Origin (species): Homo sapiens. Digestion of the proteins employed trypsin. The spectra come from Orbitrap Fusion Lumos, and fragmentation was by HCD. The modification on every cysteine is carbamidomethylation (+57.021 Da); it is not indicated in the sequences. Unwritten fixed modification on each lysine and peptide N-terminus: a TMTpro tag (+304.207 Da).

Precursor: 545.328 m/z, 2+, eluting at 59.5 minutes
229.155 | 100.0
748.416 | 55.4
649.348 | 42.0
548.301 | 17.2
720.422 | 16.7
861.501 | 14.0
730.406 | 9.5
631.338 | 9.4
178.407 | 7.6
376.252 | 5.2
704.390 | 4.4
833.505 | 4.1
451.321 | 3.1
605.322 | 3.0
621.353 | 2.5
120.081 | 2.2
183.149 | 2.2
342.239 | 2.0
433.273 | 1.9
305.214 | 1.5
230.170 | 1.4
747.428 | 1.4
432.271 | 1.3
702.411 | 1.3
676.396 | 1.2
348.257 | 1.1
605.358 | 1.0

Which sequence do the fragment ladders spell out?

With m/z 545.328 and charge 2+, the precursor has a neutral mass of 1088.641 Da.

Starting from a proton (1.007), the b series reads from the N-terminus:
b1 376.252: +375.245 = A with the terminal +304.21
b2 433.273: +57.021 = G
b3 548.301: +115.028 = D
b4 649.348: +101.047 = T
b5 748.416: +99.068 = V
b6 861.501: +113.085 = L/I
Last b -> MH+ - H2O (whole peptide): 210.14 = a gap, perhaps L/I + P

So far the sequence reads AGDTVL{210.14}, with masses in place of the unread parts. L is written for L/I.

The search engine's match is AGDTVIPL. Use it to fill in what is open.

210.14: PL, 210.137 by calculation
Whole peptide: calculated 1088.640 Da, measured 1088.641.

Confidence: firm, 99%
Peak labels: 229.155 is y2; 342.239 is y3; 376.252 is b1; 433.273 is b2; 548.301 is b3; 649.348 is b4; 748.416 is b5; 861.501 is b6; 631.338 is b4-H2O; 730.406 is b5-H2O; 348.257 is a1; 621.353 is a4; 720.422 is a5; 833.505 is a6; 305.214 is cleaved tag